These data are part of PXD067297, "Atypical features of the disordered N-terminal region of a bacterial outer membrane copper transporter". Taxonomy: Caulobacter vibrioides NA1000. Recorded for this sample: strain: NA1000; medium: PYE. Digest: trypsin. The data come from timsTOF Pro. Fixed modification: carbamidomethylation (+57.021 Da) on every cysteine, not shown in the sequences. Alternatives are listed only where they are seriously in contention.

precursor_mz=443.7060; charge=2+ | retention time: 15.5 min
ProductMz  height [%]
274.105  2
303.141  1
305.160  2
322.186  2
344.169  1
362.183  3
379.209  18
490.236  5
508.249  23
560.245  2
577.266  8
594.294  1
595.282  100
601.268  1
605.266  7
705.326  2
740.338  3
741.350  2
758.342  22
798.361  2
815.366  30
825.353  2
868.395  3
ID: AGYSQ[Deamidated]GFR
Reliability: 0.99
Theoretical neutral mass: 885.3981 Da; Precursor error: -0.7 ppm; Matched intensity: 90%; Protein: Vitamin B12 receptor (CCNA_01826, A0A0H3C7I0); Residues: 425-432; Protein's organism: Caulobacter vibrioides; Precursor neutral mass: 885.397 Da; Order taken from the database: F7-R8
Peaks accounted for: y(2) +FR at 322.186 | y(3) +G at 379.209 | y(4) +Q[Deamidated] at 508.249 | y(5) +S at 595.282 | y(6) +Y at 758.342 | y(7) +G at 815.366 | y(2)-NH3 at 305.160 | y(3)-NH3 at 362.183 | y(4)-H2O at 490.236 | y(5)-H2O at 577.266 | y(6)-H2O at 740.338